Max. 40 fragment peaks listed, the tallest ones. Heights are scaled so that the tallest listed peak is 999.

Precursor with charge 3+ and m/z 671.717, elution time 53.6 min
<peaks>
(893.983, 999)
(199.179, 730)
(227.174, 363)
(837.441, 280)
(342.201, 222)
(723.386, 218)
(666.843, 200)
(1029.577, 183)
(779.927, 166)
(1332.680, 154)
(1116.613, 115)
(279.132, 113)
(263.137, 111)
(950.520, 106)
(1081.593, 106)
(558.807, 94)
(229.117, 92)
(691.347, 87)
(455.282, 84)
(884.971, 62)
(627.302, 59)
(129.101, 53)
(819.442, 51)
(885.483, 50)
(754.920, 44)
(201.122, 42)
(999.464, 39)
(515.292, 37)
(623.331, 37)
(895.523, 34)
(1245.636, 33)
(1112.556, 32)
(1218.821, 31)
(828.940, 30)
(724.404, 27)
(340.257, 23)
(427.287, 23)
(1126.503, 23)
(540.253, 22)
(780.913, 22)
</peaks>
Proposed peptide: IILDLISESPIKGRAQPY
Confidence in the match: high, 99%
Modifications: none; Formula: C92H153N23O27; Monoisotopic mass: 2012.1306 Da; Explained intensity: 86%; Backbone bonds with an ion: 12 of 17; Source protein: Heterogeneous nuclear ribonucleoprotein K (HNRNPK, P61978); Protein positions: 208-225; Taxon: Homo sapiens; Order not fixed by the main ion series: P10-I11, G13-Q16, P17-Y18
Fragment ions: y_2 +PY = 279.13, y_6 = 691.35, y_7 +K = 819.44, y_9 +PI = 1029.58, y_9++ = 515.29, y_10 +S = 1116.61, y_10++ = 558.81, y_11++ +E = 623.33, y_12 +S = 1332.68, y_12++ = 666.84, y_13++ +I = 723.39, y_14++ +L = 779.93, y_15++ +D = 837.44, y_16++ +L = 893.98, y_17++ +I = 950.52, b_2 +II = 227.17, b_3 +L = 340.26, b_4 +D = 455.28, y_16-H2O++ = 884.97, a_2 = 199.18, a_4 = 427.29, int. IS = 201.12, int. LD = 229.12, int. ILD = 342.20

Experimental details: Sample source (organism): Homo sapiens. Fragmented by HCD.